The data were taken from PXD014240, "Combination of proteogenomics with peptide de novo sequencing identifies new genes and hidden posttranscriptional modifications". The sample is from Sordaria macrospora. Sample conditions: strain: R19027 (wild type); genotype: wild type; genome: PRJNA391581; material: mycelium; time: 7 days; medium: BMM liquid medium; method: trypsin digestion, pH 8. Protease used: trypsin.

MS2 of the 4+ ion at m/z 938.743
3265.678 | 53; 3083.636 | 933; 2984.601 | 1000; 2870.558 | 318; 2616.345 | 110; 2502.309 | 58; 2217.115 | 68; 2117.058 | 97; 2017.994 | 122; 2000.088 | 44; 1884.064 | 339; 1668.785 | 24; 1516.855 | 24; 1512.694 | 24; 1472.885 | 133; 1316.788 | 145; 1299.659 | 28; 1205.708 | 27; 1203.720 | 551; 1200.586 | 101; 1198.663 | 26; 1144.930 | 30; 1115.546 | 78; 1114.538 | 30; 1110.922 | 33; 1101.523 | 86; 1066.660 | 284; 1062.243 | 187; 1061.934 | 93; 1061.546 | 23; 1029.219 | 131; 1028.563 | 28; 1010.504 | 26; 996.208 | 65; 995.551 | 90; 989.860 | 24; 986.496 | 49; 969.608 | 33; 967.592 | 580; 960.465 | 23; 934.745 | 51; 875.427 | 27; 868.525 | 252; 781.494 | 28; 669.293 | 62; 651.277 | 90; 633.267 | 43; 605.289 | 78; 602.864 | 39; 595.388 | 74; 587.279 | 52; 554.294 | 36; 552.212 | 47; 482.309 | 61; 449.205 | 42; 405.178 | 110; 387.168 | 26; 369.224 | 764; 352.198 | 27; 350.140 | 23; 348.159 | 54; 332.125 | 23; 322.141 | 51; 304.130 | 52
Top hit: GYTTM[Oxidation]VVN[Deamidated]GFNRPSVLDGPAADGVIHVVSSVLIPPR (low); GYTTM[Oxidation]VVNGFN[Deamidated]RPSVLDGPAADGVIHVVSSVLIPPR (very low)
Measured neutral mass: 3750.943 Da
Peak labels (best match):
y29	2984.601
y30	3083.636
y3	369.224
y9	967.592
y11	1203.720
y19	1884.064
y10	1066.660
y8	868.525
y12	1316.788
y14	1472.885
b4-H2O	405.178
y29 3+	995.551
b6-H2O	651.277
b6-CH4SO	605.289
y5	595.388
b6	669.293
y4	482.309
TM[Oxidation]V internal	348.159
b3-H2O	304.130
b3	322.141
b5-H2O	552.212
TTM[Oxidation]V internal	449.205
y7	781.494
y30 3+	1028.563
y3-NH3	352.198
TTM[Oxidation] internal	350.140
TTM[Oxidation]-H2O internal	332.125